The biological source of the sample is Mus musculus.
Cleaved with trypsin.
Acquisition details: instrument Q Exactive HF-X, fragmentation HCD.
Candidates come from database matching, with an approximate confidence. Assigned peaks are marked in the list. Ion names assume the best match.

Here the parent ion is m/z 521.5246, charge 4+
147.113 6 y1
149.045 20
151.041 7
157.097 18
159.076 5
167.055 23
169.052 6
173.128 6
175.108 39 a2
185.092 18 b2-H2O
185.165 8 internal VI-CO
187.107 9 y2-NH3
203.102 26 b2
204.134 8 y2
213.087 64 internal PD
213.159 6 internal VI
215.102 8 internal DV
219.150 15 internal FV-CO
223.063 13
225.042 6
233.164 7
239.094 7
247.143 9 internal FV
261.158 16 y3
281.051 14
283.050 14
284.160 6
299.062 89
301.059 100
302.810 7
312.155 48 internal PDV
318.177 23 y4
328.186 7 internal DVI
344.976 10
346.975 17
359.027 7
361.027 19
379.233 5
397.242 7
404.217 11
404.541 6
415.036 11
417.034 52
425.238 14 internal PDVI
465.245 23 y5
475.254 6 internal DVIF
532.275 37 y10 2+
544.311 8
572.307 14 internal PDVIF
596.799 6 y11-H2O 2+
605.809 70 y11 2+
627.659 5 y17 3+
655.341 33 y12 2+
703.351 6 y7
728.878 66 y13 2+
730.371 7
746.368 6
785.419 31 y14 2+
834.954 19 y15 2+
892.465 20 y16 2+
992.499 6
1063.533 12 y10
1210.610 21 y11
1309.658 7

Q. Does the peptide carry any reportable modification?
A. None to report.

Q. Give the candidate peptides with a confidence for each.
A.
1) TTPDVIFVFGFRTHFGGGK: 99%

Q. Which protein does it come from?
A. Small ribosomal subunit protein eS24 (Rps24, P62849), residues 50 to 68.

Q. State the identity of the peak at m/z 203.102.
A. m/z 203.102, ion b2, the first 2 residues (TT), charge 1+.

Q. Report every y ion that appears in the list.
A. y1, y2, y3, y4, y5, y7, y10, y11, y12, y13, y14, y15, y16 and y17.

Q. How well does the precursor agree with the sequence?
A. The theoretical value, m/z 521.5245, yields a relative error of +0.3 ppm.